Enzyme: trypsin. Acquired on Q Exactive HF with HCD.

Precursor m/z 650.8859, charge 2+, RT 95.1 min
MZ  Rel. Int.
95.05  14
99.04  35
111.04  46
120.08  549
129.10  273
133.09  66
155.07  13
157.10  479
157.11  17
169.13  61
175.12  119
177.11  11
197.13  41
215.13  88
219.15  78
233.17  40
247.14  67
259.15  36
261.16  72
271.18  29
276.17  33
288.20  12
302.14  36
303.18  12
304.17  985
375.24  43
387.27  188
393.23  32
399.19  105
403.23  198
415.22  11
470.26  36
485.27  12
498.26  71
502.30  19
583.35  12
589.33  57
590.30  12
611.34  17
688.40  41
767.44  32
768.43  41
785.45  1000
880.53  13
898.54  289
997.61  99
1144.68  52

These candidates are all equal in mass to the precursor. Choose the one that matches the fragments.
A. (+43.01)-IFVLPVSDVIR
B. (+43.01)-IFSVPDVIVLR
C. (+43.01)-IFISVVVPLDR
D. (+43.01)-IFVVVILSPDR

A, namely (+43.01)-IFVLPVSDVIR. Looking at matched b and y ions, we get 14 for A, 7 for B, 7 for C and 8 for D.

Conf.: 90%
Ions assigned:
ion	m/z
y1+ +R	175.12
y2+ +I	288.20
y3+ +V	387.27
y4+ +D	502.30
y5+ +S	589.33
y6+ +V	688.40
y7+ +P	785.45
y7++	393.23
y8+ +L	898.54
y9+ +V	997.61
y10+ +F	1144.68
b1+ +(+43.01)-I	157.10
b2+ +F	304.17
b3+ +V	403.23
y2-NH3+	271.18
y4-NH3+	485.27
y7-H2O+	767.44
y7-NH3+	768.43
y8-H2O+	880.53
a1+	129.10
a2+	276.17
a3+	375.24
int(PV-CO)	169.13
int(PV)	197.13
int(FV-CO)	219.15
int(FV)	247.14
int(VSD)	302.14
int(PVSD)	399.19
int(SDVI)	415.22
int(PVSDV)	498.26
int(PVSDVI)	611.34
imm. F	120.08